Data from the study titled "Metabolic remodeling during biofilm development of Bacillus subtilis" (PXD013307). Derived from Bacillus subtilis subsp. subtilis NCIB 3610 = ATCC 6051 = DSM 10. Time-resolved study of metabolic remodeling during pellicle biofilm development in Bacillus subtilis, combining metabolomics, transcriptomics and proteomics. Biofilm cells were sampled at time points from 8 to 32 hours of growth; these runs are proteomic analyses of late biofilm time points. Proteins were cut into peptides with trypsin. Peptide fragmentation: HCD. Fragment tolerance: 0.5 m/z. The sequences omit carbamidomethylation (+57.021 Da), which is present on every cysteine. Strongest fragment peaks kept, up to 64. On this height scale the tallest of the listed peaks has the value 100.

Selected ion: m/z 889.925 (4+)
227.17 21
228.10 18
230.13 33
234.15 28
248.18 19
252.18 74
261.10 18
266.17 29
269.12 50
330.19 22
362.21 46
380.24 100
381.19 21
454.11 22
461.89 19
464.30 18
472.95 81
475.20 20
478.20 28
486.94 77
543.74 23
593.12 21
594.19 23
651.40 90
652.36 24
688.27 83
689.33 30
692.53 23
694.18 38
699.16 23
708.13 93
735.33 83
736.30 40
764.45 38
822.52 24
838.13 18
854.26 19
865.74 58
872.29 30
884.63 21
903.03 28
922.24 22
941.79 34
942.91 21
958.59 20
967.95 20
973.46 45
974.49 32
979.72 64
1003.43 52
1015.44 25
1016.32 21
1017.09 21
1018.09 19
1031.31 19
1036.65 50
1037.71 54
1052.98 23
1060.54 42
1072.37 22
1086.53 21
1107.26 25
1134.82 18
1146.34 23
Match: GGHQPEDNHITDLLFDGSMFMQITHPYINTK
Match confidence: confident
Calculated monoisotopic mass: 3555.6551 Da
Intensity explained: 45%
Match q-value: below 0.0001
Source protein: Hydroxymethylpyrimidine/phosphomethylpyrimidine kinase (thiD, O31620)
Location: 176-206
Ion assignments:
234.15,b(3)-H2O
248.18,y(2)
252.18,b(3)
362.21,y(3)
380.24,b(4)
381.19,b(4) 13C
475.20,y(4)
486.94,b(9) 2+
543.74,y(9) 2+ or b(10) 2+
651.40,b(12) 2+
708.13,b(13) 2+
735.33,y(6)
736.30,y(6) 13C
764.45,b(14) 2+
838.13,b(15) 2+
872.29,y(7)
884.63,y(15) 2+
941.79,y(16) 2+ or b(25) 3+
958.59,b(18)-H2O 2+
973.46,y(8)
974.49,y(8) 13C
1015.44,y(17) 2+
1072.37,y(18) 2+
1086.53,y(9)